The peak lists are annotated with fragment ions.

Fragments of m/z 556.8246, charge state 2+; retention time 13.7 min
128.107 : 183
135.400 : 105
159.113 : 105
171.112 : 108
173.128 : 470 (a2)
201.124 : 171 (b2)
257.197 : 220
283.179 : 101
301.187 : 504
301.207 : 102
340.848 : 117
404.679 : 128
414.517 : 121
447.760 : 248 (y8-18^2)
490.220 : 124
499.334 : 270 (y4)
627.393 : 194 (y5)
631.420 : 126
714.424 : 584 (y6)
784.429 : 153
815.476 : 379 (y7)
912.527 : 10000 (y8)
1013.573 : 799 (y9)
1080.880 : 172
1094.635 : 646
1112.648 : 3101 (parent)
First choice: VTPTSQPVRK (high)
Elemental formula: C48H85N15O15
Theoretical neutral mass: 1111.6350 Da
Precursor mass error: -0.3 ppm
Backbone bonds with an ion: 6 of 9
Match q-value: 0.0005
From protein: Sialomucin core protein 24 (CD164, Q04900)
Measured neutral mass: 1111.635 Da

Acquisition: Organism(s): Homo sapiens. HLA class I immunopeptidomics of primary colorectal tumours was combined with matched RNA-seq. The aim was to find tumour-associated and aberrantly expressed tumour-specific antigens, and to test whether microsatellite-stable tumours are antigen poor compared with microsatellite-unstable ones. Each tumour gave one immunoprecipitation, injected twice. Recorded for this sample: material: primary tumor tissue (colon); clinical group: gastrointestinal stromal tumor; extract: HLA class I peptides (W6/32 immunoprecipitation). Data were acquired on peptides that had not been treated with a protease. The instrument in this experiment was Orbitrap Ascend.